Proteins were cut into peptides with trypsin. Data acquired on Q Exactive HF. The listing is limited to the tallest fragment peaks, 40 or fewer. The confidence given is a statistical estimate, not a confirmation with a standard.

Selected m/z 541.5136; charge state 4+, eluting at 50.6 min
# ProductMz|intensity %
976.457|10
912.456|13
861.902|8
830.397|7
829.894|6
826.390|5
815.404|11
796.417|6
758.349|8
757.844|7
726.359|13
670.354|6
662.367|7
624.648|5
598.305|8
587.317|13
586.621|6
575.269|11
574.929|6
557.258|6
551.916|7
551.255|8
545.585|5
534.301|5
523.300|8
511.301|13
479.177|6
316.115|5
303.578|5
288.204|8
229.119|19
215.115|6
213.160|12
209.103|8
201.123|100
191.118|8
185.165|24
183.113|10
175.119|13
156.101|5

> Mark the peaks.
[(175.12, "y1"), (288.20, "y2"), (598.31, "y4"), (726.36, "y5"), (976.46, "y7"), (557.26, "y8 2+"), (757.84, "y11 2+"), (826.39, "y12 2+"), (551.26, "y12 3+"), (861.90, "y13 2+"), (574.93, "y13 3+"), (229.12, "b2"), (534.30, "y4-CH4SO"), (662.37, "y5-CH4SO"), (912.46, "y7-CH4SO"), (829.89, "y13-CH4SO 2+"), (201.12, "a2"), (185.17, "LV-CO internal"), (209.10, "AH internal"), (213.16, "LV internal"), (758.35, "y11 2+ isotope"), (830.40, "y13-CH4SO 2+ isotope")]

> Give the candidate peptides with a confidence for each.
DLLVAHNTWHSYQYM[Oxidation]LR (confidence 90%)

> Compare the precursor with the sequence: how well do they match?
theoretical_mz=541.5165; error=-5.3 ppm.

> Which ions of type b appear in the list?
b2.